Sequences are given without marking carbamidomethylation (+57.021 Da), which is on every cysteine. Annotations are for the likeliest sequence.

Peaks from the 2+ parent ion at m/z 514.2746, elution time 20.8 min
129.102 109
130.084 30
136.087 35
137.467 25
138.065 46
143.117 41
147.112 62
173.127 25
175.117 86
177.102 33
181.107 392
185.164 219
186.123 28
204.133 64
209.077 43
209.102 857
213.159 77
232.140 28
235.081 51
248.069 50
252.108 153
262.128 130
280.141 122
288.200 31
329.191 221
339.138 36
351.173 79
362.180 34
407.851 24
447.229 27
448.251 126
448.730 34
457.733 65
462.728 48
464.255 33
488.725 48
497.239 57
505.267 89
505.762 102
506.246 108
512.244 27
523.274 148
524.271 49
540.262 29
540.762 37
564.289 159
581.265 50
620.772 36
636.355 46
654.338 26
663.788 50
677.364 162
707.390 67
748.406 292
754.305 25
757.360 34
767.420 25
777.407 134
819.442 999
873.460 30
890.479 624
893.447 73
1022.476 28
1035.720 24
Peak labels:
ion	m/z
y8	819.442
b2	209.102
y9	890.479
a2	181.107
y7	748.406
y6	677.364
y5	564.289
b3-H2O	262.128
b3	280.141
precursor-NH3 2+	505.762
precursor-H2O 2+	505.267
y1	175.117
b4	351.173
y3-NH3	362.180
b5	464.255
y9-NH3	873.460
y2	232.140
Assignment: HAAALGQFGR
Match confidence: very strong, 99%
PTMs: none | Elemental formula: C45H70N16O12 | Error: -1.2 ppm | Matched intensity: 60% | Bonds covered: 7 of 9 | Order not shown by the fragments: G6-F8

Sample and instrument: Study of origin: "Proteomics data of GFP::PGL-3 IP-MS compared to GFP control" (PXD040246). The sample was sourced from Caenorhabditis elegans. Embryo extracts incubated with GFP-Trap beads, washed, boiled in SDS buffer, SDS-PAGE and in-gel digestion; nanoLC (C18, 73-min gradient) on Orbitrap Exploris 480 with FAIMS Pro (CV -45/-65), DDA, label-free quantification. Experimental condition: material: embryos; treatment: heat stress (26 °C); extract: GFP-Trap immunoprecipitation. Digestion enzyme: trypsin. MS2 spectra: HCD, acquired on Orbitrap Exploris 480.